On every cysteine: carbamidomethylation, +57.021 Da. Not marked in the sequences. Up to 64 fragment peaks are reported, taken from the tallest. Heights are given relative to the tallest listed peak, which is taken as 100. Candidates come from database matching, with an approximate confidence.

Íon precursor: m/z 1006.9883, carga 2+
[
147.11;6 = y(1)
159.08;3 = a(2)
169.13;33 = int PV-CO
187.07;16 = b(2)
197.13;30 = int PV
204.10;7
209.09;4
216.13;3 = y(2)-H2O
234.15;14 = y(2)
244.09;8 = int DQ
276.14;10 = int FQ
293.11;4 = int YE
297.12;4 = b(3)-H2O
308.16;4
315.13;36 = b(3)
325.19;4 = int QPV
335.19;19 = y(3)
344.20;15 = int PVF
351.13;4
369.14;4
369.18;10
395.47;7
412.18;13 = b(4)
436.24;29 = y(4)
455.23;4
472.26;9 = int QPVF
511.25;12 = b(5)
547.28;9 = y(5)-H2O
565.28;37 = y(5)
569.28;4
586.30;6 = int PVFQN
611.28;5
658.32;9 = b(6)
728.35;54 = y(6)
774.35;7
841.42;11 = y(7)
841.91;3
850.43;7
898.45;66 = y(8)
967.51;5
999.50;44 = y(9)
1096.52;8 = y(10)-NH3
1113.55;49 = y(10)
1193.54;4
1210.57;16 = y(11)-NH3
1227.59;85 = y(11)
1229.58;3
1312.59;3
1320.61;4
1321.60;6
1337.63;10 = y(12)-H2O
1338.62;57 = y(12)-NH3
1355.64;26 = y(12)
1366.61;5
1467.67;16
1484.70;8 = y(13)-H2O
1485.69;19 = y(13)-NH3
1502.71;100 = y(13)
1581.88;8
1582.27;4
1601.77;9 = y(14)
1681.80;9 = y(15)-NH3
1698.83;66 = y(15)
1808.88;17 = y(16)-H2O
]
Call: ADQPVFQNNTGLYETTSK, probability 0.99
Mods: none | Chemical formula: C87H133N23O32 | Calculated monoisotopic mass: 2011.9487 Da | Error: +6.6 ppm | Matched intensity: 88%

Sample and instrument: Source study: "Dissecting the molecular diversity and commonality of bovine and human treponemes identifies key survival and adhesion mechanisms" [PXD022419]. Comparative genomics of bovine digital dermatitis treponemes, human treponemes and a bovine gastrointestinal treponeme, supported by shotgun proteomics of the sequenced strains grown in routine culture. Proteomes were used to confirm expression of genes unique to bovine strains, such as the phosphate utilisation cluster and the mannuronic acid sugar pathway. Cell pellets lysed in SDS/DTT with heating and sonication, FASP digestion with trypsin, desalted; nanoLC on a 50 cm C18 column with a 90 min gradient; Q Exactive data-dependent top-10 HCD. Sample details: organism: Treponema phagedenis; material: cell pellet. The digestion used trypsin. Mass spectrometer: Q Exactive.